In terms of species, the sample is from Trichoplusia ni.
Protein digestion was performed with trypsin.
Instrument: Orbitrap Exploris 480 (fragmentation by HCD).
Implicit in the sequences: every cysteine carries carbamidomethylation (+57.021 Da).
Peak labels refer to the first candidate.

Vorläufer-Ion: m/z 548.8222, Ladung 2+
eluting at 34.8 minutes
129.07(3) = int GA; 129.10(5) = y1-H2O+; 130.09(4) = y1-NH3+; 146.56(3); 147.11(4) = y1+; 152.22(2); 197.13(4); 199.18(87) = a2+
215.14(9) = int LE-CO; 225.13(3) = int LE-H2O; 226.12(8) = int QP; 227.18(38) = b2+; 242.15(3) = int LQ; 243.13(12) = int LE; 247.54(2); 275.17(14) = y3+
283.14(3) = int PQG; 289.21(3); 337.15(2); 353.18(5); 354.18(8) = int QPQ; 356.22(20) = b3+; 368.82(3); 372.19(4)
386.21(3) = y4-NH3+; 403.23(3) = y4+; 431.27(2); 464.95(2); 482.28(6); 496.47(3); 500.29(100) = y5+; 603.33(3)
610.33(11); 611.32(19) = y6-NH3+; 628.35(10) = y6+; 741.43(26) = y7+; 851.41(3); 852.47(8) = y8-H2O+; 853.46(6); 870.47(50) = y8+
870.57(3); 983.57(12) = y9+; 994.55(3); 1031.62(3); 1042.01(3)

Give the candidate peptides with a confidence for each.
{"LLELQPQGAK": 0.99}

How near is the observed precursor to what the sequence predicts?
Taking 548.8217 as the calculated m/z, the error equals +0.9 ppm.

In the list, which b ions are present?
b2 and b3.

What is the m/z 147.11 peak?
The m/z 147.11 peak is y1+, meaning the last residue (K), charge 1+.

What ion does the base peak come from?
m/z 500.29 is assigned as y5+, that is, the last 5 residues (PQGAK), charge 1+.